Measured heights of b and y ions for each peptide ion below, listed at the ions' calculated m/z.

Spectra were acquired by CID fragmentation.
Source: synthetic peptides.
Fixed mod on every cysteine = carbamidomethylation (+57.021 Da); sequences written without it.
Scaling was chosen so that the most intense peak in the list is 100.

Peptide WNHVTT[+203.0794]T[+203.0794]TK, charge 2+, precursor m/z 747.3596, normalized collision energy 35
moz = 301.130 | I = 13 | ion = b(2)
moz = 438.188 | I = 23 | ion = b(3)
moz = 537.257 | I = 32 | ion = b(4)
moz = 597.298 | I = 100 | ion = y(7)++
moz = 623.783 | I = 1 | ion = b(7)++
moz = 638.305 | I = 51 | ion = b(5)
moz = 654.320 | I = 9 | ion = y(8)++
moz = 674.307 | I = 4 | ion = b(8)++
moz = 856.415 | I = 4 | ion = y(4)
moz = 942.432 | I = 2 | ion = b(6)
moz = 957.462 | I = 45 | ion = y(5)
moz = 1056.531 | I = 19 | ion = y(6)
moz = 1193.590 | I = 19 | ion = y(7)

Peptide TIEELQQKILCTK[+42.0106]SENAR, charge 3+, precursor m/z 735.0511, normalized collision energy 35
moz = 215.139 | I = 2 | ion = b(2)
moz = 246.156 | I = 5 | ion = y(2)
moz = 288.640 | I = 1 | ion = y(5)++
moz = 344.182 | I = 4 | ion = b(3)
moz = 360.199 | I = 10 | ion = y(3)
moz = 373.693 | I = 2 | ion = y(6)++
moz = 424.217 | I = 9 | ion = y(7)++
moz = 473.224 | I = 4 | ion = b(4)
moz = 485.764 | I = 13 | ion = b(8)++
moz = 489.242 | I = 26 | ion = y(4)
moz = 504.232 | I = 29 | ion = y(8)++
moz = 542.306 | I = 30 | ion = b(9)++
moz = 560.774 | I = 11 | ion = y(9)++
moz = 576.274 | I = 100 | ion = y(5)
moz = 586.308 | I = 12 | ion = b(5)
moz = 598.848 | I = 28 | ion = b(10)++
moz = 617.316 | I = 6 | ion = y(10)++
moz = 678.863 | I = 27 | ion = b(11)++
moz = 681.364 | I = 15 | ion = y(11)++
moz = 714.367 | I = 15 | ion = b(6)
moz = 729.387 | I = 3 | ion = b(12)++
moz = 745.393 | I = 7 | ion = y(12)++
moz = 746.379 | I = 21 | ion = y(6)
moz = 809.422 | I = 11 | ion = y(13)++
moz = 814.440 | I = 34 | ion = b(13)++
moz = 842.425 | I = 9 | ion = b(7)
moz = 847.427 | I = 26 | ion = y(7)
moz = 857.956 | I = 21 | ion = b(14)++
moz = 865.965 | I = 12 | ion = y(14)++
moz = 922.477 | I = 14 | ion = b(15)++
moz = 930.486 | I = 22 | ion = y(15)++
moz = 970.520 | I = 19 | ion = b(8)
moz = 979.499 | I = 19 | ion = b(16)++
moz = 995.007 | I = 81 | ion = y(16)++
moz = 1007.457 | I = 45 | ion = y(8)
moz = 1015.017 | I = 31 | ion = b(17)++
moz = 1083.604 | I = 20 | ion = b(9)
moz = 1120.542 | I = 16 | ion = y(9)
moz = 1196.688 | I = 20 | ion = b(10)
moz = 1233.626 | I = 3 | ion = y(10)
moz = 1356.719 | I = 6 | ion = b(11)
moz = 1457.767 | I = 3 | ion = b(12)

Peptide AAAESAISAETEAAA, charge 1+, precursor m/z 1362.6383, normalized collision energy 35
moz = 614.314 | I = 4 | ion = b(7)
moz = 701.346 | I = 4 | ion = b(8)
moz = 749.331 | I = 3 | ion = y(8)
moz = 772.384 | I = 5 | ion = b(9)
moz = 862.415 | I = 1 | ion = y(9)
moz = 901.426 | I = 13 | ion = b(10)
moz = 1002.474 | I = 17 | ion = b(11)
moz = 1131.516 | I = 23 | ion = b(12)
moz = 1202.554 | I = 65 | ion = b(13)
moz = 1220.564 | I = 2 | ion = y(13)
moz = 1273.591 | I = 100 | ion = b(14)
moz = 1291.601 | I = 2 | ion = y(14)

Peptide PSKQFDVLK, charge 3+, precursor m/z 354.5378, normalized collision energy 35
moz = 130.602 | I = 1 | ion = y(2)++
moz = 147.113 | I = 26 | ion = y(1)
moz = 157.097 | I = 4 | ion = b(3)++
moz = 185.092 | I = 8 | ion = b(2)
moz = 221.126 | I = 2 | ion = b(4)++
moz = 260.197 | I = 14 | ion = y(2)
moz = 294.661 | I = 14 | ion = b(5)++
moz = 311.184 | I = 5 | ion = y(5)++
moz = 313.187 | I = 11 | ion = b(3)
moz = 359.265 | I = 18 | ion = y(3)
moz = 375.213 | I = 2 | ion = y(6)++
moz = 401.708 | I = 29 | ion = b(7)++
moz = 439.261 | I = 19 | ion = y(7)++
moz = 441.246 | I = 7 | ion = b(4)
moz = 458.250 | I = 14 | ion = b(8)++
moz = 474.292 | I = 34 | ion = y(4)
moz = 482.777 | I = 100 | ion = y(8)++
moz = 588.314 | I = 3 | ion = b(5)
moz = 621.361 | I = 12 | ion = y(5)
moz = 703.341 | I = 5 | ion = b(6)
moz = 749.419 | I = 11 | ion = y(6)
moz = 802.409 | I = 5 | ion = b(7)

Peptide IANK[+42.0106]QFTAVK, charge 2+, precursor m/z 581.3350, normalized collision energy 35
moz = 185.128 | I = 4 | ion = b(2)
moz = 246.181 | I = 13 | ion = y(2)
moz = 299.171 | I = 5 | ion = b(3)
moz = 317.218 | I = 21 | ion = y(3)
moz = 418.266 | I = 24 | ion = y(4)
moz = 423.229 | I = 2 | ion = b(7)++
moz = 432.253 | I = 5 | ion = y(7)++
moz = 458.748 | I = 2 | ion = b(8)++
moz = 469.277 | I = 18 | ion = b(4)
moz = 489.274 | I = 100 | ion = y(8)++
moz = 508.282 | I = 6 | ion = b(9)++
moz = 524.793 | I = 26 | ion = y(9)++
moz = 565.334 | I = 32 | ion = y(5)
moz = 597.336 | I = 10 | ion = b(5)
moz = 693.393 | I = 36 | ion = y(6)
moz = 744.404 | I = 11 | ion = b(6)
moz = 845.452 | I = 8 | ion = b(7)
moz = 863.499 | I = 17 | ion = y(7)
moz = 916.489 | I = 17 | ion = b(8)
moz = 977.541 | I = 34 | ion = y(8)
moz = 1015.557 | I = 38 | ion = b(9)
moz = 1048.579 | I = 7 | ion = y(9)

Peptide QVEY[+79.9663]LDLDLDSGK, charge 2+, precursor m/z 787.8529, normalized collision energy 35
moz = 291.166 | I = 6 | ion = y(3)
moz = 357.177 | I = 4 | ion = b(3)
moz = 374.198 | I = 1 | ion = y(7)++
moz = 406.193 | I = 11 | ion = y(4)
moz = 431.711 | I = 1 | ion = y(8)++
moz = 488.253 | I = 2 | ion = y(9)++
moz = 519.277 | I = 14 | ion = y(5)
moz = 600.207 | I = 6 | ion = b(4)
moz = 634.304 | I = 43 | ion = y(6)
moz = 674.289 | I = 100 | ion = y(11)++
moz = 713.291 | I = 7 | ion = b(5)
moz = 723.824 | I = 7 | ion = y(12)++
moz = 747.388 | I = 26 | ion = y(7)
moz = 828.318 | I = 3 | ion = b(6)
moz = 862.415 | I = 31 | ion = y(8)
moz = 941.402 | I = 4 | ion = b(7)
moz = 975.499 | I = 22 | ion = y(9)
moz = 1056.429 | I = 2 | ion = b(8)
moz = 1218.529 | I = 12 | ion = y(10)
moz = 1347.572 | I = 8 | ion = y(11)
moz = 1428.593 | I = 1 | ion = b(12)

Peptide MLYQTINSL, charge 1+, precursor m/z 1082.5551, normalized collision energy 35
moz = 333.177 | I = 2 | ion = y(3)
moz = 408.195 | I = 9 | ion = b(3)
moz = 446.261 | I = 1 | ion = y(4)
moz = 536.254 | I = 9 | ion = b(4)
moz = 547.309 | I = 10 | ion = y(5)
moz = 637.301 | I = 33 | ion = b(5)
moz = 675.367 | I = 18 | ion = y(6)
moz = 750.385 | I = 64 | ion = b(6)
moz = 838.430 | I = 25 | ion = y(7)
moz = 864.428 | I = 45 | ion = b(7)
moz = 951.515 | I = 100 | ion = y(8)

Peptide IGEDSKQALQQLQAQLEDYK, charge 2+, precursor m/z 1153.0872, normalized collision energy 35
moz = 415.182 | I = 6 | ion = b(4)
moz = 425.203 | I = 12 | ion = y(3)
moz = 502.214 | I = 4 | ion = b(5)
moz = 535.777 | I = 5 | ion = b(10)++
moz = 554.246 | I = 14 | ion = y(4)
moz = 630.309 | I = 14 | ion = b(6)
moz = 656.349 | I = 1 | ion = b(12)++
moz = 667.330 | I = 25 | ion = y(5)
moz = 682.346 | I = 3 | ion = y(11)++
moz = 720.378 | I = 4 | ion = b(13)++
moz = 755.897 | I = 1 | ion = b(14)++
moz = 758.368 | I = 20 | ion = b(7)
moz = 795.388 | I = 18 | ion = y(6)
moz = 819.926 | I = 4 | ion = b(15)++
moz = 829.405 | I = 31 | ion = b(8)
moz = 838.436 | I = 3 | ion = y(14)++
moz = 866.425 | I = 49 | ion = y(7)
moz = 876.468 | I = 4 | ion = b(16)++
moz = 902.484 | I = 8 | ion = y(15)++
moz = 940.989 | I = 6 | ion = b(17)++
moz = 942.489 | I = 49 | ion = b(9)
moz = 946.000 | I = 100 | ion = y(16)++
moz = 994.484 | I = 33 | ion = y(8)
moz = 998.503 | I = 42 | ion = b(18)++
moz = 1003.513 | I = 18 | ion = y(17)++
moz = 1070.548 | I = 41 | ion = b(10)
moz = 1080.034 | I = 9 | ion = b(19)++
moz = 1096.545 | I = 10 | ion = y(19)++
moz = 1107.568 | I = 37 | ion = y(9)
moz = 1198.606 | I = 19 | ion = b(11)
moz = 1235.627 | I = 30 | ion = y(10)
moz = 1311.690 | I = 31 | ion = b(12)
moz = 1363.685 | I = 39 | ion = y(11)
moz = 1439.749 | I = 26 | ion = b(13)
moz = 1476.769 | I = 31 | ion = y(12)
moz = 1510.786 | I = 18 | ion = b(14)
moz = 1547.806 | I = 33 | ion = y(13)
moz = 1638.845 | I = 17 | ion = b(15)
moz = 1675.865 | I = 18 | ion = y(14)
moz = 1751.929 | I = 8 | ion = b(16)
moz = 1880.971 | I = 7 | ion = b(17)
moz = 1995.998 | I = 26 | ion = b(18)

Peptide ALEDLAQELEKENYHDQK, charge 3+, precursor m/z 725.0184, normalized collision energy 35
moz = 275.171 | I = 9 | ion = y(2)
moz = 314.171 | I = 2 | ion = b(3)
moz = 390.198 | I = 4 | ion = y(3)
moz = 402.685 | I = 3 | ion = y(6)++
moz = 429.198 | I = 6 | ion = b(4)
moz = 467.207 | I = 1 | ion = y(7)++
moz = 527.257 | I = 4 | ion = y(4)
moz = 531.254 | I = 8 | ion = y(8)++
moz = 542.282 | I = 13 | ion = b(5)
moz = 595.775 | I = 2 | ion = y(9)++
moz = 613.319 | I = 4 | ion = b(6)
moz = 652.318 | I = 6 | ion = y(10)++
moz = 685.346 | I = 1 | ion = b(12)++
moz = 690.321 | I = 5 | ion = y(5)
moz = 716.839 | I = 16 | ion = y(11)++
moz = 742.367 | I = 2 | ion = b(13)++
moz = 780.868 | I = 12 | ion = y(12)++
moz = 804.363 | I = 4 | ion = y(6)
moz = 816.387 | I = 45 | ion = y(13)++
moz = 823.899 | I = 3 | ion = b(14)++
moz = 870.420 | I = 3 | ion = b(8)
moz = 872.929 | I = 24 | ion = y(14)++
moz = 892.429 | I = 6 | ion = b(15)++
moz = 930.442 | I = 35 | ion = y(15)++
moz = 933.406 | I = 2 | ion = y(7)
moz = 949.942 | I = 100 | ion = b(16)++
moz = 983.504 | I = 3 | ion = b(9)
moz = 994.963 | I = 83 | ion = y(16)++
moz = 1013.971 | I = 6 | ion = b(17)++
moz = 1051.505 | I = 3 | ion = y(17)++
moz = 1061.501 | I = 1 | ion = y(8)
moz = 1112.547 | I = 3 | ion = b(10)
moz = 1190.544 | I = 1 | ion = y(9)
moz = 1303.628 | I = 2 | ion = y(10)
moz = 1646.791 | I = 1 | ion = b(14)